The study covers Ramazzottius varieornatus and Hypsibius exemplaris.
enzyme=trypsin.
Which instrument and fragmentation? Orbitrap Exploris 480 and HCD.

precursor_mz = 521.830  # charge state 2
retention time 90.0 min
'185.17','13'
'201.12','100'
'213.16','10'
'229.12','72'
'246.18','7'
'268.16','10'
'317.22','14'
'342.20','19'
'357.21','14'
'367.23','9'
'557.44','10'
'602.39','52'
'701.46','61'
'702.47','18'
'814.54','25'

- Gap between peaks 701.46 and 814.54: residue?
  The observed gap, 113.08, agrees with the residue mass of leucine or isoleucine (L/I), 113.08.

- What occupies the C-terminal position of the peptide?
  That is lysine (K).

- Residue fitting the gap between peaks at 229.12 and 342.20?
  A residue mass of 113.08, that of leucine or isoleucine (L/I), matches the observed gap of 113.08.

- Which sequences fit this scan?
  * DLLVATIAVK (0.98)

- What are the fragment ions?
  201.12 (a(2)+), 229.12 (b(2)+), 701.46 (y(7)+), 602.39 (y(6)+), 814.54 (y(8)+), 342.20 (b(3)+), 357.21 (int ATIA), 317.22 (y(3)+), 185.17 (int LV-CO), 213.16 (int LV), 246.18 (y(2)+)

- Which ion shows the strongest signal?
  m/z 201.12 is labelled a(2)+, which refers to the first 2 residues (DL), charge 1+, minus CO.